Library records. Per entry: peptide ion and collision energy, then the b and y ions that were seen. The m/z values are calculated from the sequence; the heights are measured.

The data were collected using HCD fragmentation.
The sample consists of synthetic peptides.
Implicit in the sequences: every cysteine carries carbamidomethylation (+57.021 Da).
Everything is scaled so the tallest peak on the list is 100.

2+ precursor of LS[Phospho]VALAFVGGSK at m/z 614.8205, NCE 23
• 147.113 → 13 "y1"
• 281.090 → 16 "b2"
• 291.166 → 5 "y3"
• 348.188 → 24 "y4"
• 380.158 → 8 "b3"
• 425.245 → 3 "y9 2+"
• 447.256 → 16 "y5"
• 451.195 → 31 "b4"
• 474.779 → 6 "y10 2+"
• 564.279 → 8 "b5"
• 594.325 → 54 "y6"
• 665.362 → 100 "y7"
• 778.446 → 60 "y8"
• 849.483 → 59 "y9"
• 948.551 → 27 "y10"
• 1115.550 → 14 "y11"

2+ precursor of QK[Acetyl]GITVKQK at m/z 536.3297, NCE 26
• 147.113 → 100 "y1"
• 275.171 → 16 "y2"
• 299.171 → 32 "b2"
• 387.248 → 5 "y7 2+"
• 403.266 → 22 "y3"
• 463.277 → 18 "b8 2+"
• 472.300 → 6 "y8 2+"
• 502.335 → 8 "y4"
• 603.382 → 61 "y5"
• 773.488 → 79 "y7"
• 925.547 → 20 "b8"

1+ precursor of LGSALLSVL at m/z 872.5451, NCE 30
• 132.102 → 4 "y1"
• 231.170 → 10 "y2"
• 258.145 → 9 "b3"
• 329.182 → 86 "b4"
• 431.286 → 5 "y4"
• 442.266 → 100 "b5"
• 555.350 → 18 "b6"
• 642.382 → 13 "b7"
• 741.451 → 6 "b8"

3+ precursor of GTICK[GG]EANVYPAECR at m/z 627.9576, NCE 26
• 159.076 → 1 "b2"
• 316.645 → 22 "y5 2+"
• 335.150 → 3 "y2"
• 398.176 → 7 "y6 2+"
• 432.191 → 2 "b4"
• 464.192 → 2 "y3"
• 494.729 → 3 "b8 2+"
• 535.229 → 6 "y4"
• 544.264 → 8 "b9 2+"
• 625.795 → 2 "b10 2+"
• 632.282 → 100 "y5"
• 674.329 → 1 "b5"
• 725.841 → 2 "y11 2+"
• 795.345 → 23 "y6"
• 803.372 → 1 "b6"
• 805.856 → 4 "y12 2+"
• 862.398 → 2 "y13 2+"
• 874.409 → 2 "b7"
• 894.414 → 3 "y7"
• 988.452 → 8 "b8"
• 1087.520 → 16 "b9"
• 1250.583 → 4 "b10"